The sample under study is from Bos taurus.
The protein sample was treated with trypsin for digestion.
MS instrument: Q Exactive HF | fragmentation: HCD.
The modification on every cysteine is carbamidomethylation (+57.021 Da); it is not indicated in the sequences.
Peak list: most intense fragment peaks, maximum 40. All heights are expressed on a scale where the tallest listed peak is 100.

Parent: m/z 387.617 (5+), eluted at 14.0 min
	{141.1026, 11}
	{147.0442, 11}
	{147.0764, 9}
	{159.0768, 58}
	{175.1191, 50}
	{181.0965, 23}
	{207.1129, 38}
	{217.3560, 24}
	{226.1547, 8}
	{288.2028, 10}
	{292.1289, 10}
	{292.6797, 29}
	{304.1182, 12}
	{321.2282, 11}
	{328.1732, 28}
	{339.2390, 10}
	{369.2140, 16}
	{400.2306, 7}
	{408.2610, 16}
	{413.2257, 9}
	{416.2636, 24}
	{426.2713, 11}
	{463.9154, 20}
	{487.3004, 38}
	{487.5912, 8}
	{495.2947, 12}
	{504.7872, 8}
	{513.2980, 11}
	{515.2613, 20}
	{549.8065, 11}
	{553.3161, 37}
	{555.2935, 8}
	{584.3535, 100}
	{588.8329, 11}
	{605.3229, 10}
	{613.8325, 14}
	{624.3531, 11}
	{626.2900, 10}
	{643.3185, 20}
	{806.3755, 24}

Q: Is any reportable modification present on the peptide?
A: None.

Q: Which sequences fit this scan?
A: KPLSSSSAAPQRPITTHR [near certain, 99%]

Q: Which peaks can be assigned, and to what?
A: {"175.12": "y1", "226.15": "b2", "321.23": "b3-H2O", "339.24": "b3", "369.21": "y9+++", "408.26": "b4-H2O", "413.23": "y3", "426.27": "b4", "495.29": "b5-H2O", "504.79": "y8++", "513.30": "b5", "553.32": "y9++", "588.83": "y10++", "624.35": "y11++"}